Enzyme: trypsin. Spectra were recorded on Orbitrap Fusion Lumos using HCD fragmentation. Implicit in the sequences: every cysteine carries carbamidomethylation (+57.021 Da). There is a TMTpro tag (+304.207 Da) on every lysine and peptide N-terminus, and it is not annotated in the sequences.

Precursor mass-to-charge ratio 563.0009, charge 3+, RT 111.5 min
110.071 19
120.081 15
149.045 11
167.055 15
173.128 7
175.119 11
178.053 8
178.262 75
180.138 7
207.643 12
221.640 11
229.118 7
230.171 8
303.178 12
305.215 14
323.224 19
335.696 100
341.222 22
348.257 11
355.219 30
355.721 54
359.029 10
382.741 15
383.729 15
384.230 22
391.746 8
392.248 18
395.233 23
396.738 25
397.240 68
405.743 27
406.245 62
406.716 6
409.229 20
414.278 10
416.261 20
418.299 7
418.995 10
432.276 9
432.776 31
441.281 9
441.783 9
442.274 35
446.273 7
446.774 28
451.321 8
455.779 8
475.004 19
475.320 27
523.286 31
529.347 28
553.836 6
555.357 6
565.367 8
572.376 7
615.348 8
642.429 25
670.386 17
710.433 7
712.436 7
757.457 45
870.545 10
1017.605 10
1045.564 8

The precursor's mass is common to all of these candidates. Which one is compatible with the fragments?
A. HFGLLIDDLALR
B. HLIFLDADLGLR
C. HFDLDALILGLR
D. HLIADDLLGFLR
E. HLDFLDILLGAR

(E)

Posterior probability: 0.99
Fragment annotation:
* 110.071 = imm. H
* 120.081 = imm. F
* 175.119 = y1
* 221.640 = b1++
* 303.178 = y3
* 305.215 = whole tag
* 335.696 = b3++
* 409.229 = b4++
* 414.278 = a1
* 416.261 = y4
* 442.274 = b1
* 523.286 = b6++
* 529.347 = y5
* 555.357 = b2
* 642.429 = y6
* 670.386 = b3
* 757.457 = y7
* 870.545 = y8
* 1017.605 = y9
* 1045.564 = b6